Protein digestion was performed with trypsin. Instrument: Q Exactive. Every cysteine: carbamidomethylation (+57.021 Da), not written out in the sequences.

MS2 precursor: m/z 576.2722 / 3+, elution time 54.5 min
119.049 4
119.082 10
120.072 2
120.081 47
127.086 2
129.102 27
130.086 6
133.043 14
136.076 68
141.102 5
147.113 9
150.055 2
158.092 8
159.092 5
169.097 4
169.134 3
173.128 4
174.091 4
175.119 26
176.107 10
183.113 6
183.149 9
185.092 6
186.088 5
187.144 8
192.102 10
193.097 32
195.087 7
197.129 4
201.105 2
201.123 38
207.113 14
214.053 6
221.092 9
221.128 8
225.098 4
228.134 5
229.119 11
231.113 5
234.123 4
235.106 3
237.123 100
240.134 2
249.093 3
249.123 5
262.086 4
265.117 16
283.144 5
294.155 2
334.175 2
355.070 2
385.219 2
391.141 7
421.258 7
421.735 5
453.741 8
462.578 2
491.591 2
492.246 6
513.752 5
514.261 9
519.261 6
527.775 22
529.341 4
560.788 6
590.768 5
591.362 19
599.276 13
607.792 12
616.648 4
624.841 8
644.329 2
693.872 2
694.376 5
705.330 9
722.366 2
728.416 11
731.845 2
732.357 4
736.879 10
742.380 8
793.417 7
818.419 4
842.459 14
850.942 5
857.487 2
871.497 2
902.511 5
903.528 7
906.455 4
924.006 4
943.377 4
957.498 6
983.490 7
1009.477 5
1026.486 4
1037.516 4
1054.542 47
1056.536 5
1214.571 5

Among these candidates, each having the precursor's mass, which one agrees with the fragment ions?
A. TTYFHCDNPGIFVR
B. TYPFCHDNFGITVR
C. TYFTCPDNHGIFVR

C, i.e. TYFTCPDNHGIFVR. Ion matches (b and y): 5 for A, 3 for B and 13 for C.

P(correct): 0.99
Peaks accounted for:
ion	m/z
Imm-F	120.081
Imm-C(cam)	133.043
Imm-Y	136.076
y1-NH3	158.092
y1	175.119
HG internal	195.087
FT-CO internal	221.128
FT-H2O internal	231.113
a2	237.123
FT internal	249.123
TC internal	262.086
b2	265.117
y3	421.258
y7²⁺	421.735
y9-NH3²⁺	519.261
y9²⁺	527.775
y5	591.362
y10-NH3²⁺	599.276
y10²⁺	607.792
y6	728.416
y12²⁺	731.845
y7	842.459
y8	957.498
y9-NH3	1037.516
y9	1054.542
y10	1214.571